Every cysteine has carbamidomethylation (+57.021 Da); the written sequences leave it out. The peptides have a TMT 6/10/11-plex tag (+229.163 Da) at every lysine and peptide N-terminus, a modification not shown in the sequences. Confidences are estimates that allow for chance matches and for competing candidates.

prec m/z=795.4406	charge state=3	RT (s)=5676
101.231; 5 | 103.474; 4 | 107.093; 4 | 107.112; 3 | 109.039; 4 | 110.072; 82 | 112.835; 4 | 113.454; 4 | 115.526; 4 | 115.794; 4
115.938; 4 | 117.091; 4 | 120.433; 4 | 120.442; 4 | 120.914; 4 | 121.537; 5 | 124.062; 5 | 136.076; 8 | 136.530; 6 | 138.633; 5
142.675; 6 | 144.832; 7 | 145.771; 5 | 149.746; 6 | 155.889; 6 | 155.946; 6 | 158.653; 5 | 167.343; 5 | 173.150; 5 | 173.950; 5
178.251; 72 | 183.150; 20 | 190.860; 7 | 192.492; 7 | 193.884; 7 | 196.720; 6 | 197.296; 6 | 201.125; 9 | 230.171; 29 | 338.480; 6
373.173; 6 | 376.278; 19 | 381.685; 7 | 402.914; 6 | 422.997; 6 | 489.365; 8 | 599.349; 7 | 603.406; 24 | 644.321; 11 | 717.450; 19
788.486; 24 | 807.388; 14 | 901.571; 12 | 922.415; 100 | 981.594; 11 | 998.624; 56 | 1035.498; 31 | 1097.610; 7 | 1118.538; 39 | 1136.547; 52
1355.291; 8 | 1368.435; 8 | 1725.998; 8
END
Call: DQNGYDITHLPLANNLK
Match probability: 99%
Chemical formula: C100[13C]8H172N26[15N]2O32 | Error: +4.1 ppm | Bond coverage: 12 of 16 | Precursor neutral mass: 2383.300 Da | Order not fixed by the main ion series: D1-G4, H9-L10
Peak annotations: {"376.278": "y1", "489.365": "y2", "603.406": "y3", "717.450": "y4", "788.486": "y5", "901.571": "y6", "998.624": "y7", "644.321": "b4", "807.388": "b5", "922.415": "b6", "1035.498": "b7", "1136.547": "b8", "981.594": "y7-NH3", "1118.538": "b8-H2O", "110.072": "imm H", "136.076": "imm Y", "230.171": "tag ion"}

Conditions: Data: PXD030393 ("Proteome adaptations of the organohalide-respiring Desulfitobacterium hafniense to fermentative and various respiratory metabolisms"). The sample material stems from Desulfitobacterium hafniense DCB-2. Experimental condition: strain: DCB-2; material: cells; extract: OFF-Gel peptide fraction; fraction: 04. Digested with trypsin. MS/MS on Orbitrap Fusion Lumos, fragmentation by HCD.